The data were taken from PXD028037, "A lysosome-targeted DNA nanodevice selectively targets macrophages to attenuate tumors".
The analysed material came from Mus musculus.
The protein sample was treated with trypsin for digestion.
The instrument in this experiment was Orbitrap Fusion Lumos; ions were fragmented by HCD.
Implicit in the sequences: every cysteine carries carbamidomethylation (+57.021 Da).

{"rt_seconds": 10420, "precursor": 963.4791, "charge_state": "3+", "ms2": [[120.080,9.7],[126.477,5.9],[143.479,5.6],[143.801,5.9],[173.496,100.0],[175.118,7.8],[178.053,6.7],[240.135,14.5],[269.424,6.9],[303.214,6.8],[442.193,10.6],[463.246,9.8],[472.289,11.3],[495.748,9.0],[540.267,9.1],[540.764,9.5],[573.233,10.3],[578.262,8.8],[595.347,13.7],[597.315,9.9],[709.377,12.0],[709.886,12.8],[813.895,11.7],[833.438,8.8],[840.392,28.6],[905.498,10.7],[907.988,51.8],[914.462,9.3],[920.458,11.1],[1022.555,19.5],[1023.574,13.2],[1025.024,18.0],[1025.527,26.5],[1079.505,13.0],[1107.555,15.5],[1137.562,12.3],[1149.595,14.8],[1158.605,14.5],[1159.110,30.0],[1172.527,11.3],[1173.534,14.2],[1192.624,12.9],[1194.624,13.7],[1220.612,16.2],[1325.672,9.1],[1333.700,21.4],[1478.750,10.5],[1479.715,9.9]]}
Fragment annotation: {"303.21": "y2", "463.25": "y3", "578.26": "y4", "905.50": "y7", "1107.56": "y9", "1478.75": "y13", "1025.02": "y19++", "1158.61": "y22++", "573.23": "b6", "840.39": "b9", "1079.51": "b12", "1192.62": "b13", "1149.60": "y22-H2O++", "240.14": "PAA internal", "442.19": "PGTDA internal", "120.08": "imm F", "1025.53": "y19++ 13C", "1159.11": "y22++ 13C"}
Ranked matches:
  MPGTDAPGIPAALAFGSQVSDTLLDCRK, 90%
Mods: only the fixed ones
Molecular formula: C124H202N34O41S2
Precursor error: -1.8 ppm
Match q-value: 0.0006
From protein: Dynactin subunit 1 (Dctn1, O08788)
Position in protein: 805-832
Organism: Mus musculus